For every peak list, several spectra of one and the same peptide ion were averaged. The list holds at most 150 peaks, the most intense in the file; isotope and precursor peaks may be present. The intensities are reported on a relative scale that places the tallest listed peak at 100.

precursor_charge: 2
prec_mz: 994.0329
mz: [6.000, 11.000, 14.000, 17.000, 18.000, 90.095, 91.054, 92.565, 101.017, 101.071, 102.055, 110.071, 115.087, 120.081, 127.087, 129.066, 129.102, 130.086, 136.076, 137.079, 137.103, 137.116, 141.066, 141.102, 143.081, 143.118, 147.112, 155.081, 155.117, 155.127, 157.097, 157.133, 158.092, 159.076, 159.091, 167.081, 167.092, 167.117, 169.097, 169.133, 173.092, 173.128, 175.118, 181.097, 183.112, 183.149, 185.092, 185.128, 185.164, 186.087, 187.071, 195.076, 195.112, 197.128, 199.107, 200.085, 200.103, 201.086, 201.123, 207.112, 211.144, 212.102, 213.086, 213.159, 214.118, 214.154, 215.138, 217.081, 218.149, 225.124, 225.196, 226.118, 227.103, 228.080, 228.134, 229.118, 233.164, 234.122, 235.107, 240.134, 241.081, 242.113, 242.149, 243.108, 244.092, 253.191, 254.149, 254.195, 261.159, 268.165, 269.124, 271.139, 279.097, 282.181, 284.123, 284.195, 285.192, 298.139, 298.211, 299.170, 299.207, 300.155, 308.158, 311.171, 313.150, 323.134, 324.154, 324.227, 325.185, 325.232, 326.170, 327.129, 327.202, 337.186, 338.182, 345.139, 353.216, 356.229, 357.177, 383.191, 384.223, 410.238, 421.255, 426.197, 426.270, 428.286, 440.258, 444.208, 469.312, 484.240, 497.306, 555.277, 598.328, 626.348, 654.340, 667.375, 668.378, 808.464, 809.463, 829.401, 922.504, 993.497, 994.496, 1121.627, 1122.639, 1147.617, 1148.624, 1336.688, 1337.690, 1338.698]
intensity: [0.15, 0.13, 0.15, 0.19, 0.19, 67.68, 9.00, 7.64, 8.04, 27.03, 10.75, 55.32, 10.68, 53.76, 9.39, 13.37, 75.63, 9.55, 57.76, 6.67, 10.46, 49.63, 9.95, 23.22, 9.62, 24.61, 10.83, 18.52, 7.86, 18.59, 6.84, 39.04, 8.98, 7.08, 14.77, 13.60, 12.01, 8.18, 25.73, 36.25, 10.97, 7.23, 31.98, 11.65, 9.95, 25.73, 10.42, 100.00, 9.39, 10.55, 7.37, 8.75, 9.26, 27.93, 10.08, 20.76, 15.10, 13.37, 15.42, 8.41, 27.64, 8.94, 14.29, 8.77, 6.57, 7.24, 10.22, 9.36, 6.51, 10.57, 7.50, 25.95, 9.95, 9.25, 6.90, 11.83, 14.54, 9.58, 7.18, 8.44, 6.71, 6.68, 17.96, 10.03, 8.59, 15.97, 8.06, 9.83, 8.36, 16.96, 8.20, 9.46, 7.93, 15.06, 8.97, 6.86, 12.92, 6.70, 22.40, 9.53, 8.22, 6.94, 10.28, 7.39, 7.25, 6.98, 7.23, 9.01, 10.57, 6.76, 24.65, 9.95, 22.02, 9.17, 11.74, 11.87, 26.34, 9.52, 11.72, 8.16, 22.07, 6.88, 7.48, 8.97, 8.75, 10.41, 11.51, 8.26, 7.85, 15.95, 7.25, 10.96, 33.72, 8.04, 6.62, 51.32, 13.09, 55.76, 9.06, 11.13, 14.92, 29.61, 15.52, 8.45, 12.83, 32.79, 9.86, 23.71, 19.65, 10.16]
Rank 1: IAIAAGIDDPQNPIGTDAVK[+8.0142] - 0.90
Modifications: a heavy SILAC label on K20 | Chemical formula: C80[13C]6H143N21[15N]2O30 | Monoisotopic mass: 1986.0513 Da | Explained intensity: 19% | Protein: PEP-dependent dihydroxyacetone kinase, phosphoryl donor subunit DhaM (dhaM, P37349) | Residues: 32-51 | Order not fixed by the main ion series: I1-A2, A4-G6, I7-D9, P10-Q11, P13-I14, G15-T16, D17-V19
Peaks accounted for: 101.071 = Imm-Q, 137.116 = y1-H2O, 155.127 = y1, 157.133 = a2, 167.117 = b2-H2O, 185.128 = b2, 298.211 = b3, 440.258 = y4, 469.312 = a6, 497.306 = b6, 598.328 = y6, 808.464 = y8, 809.463 = y8 isotope, 922.504 = y9, 1147.617 = y11, 1148.624 = y11 isotope

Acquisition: Origin (species): Escherichia coli. Note that fragmentation was by HCD.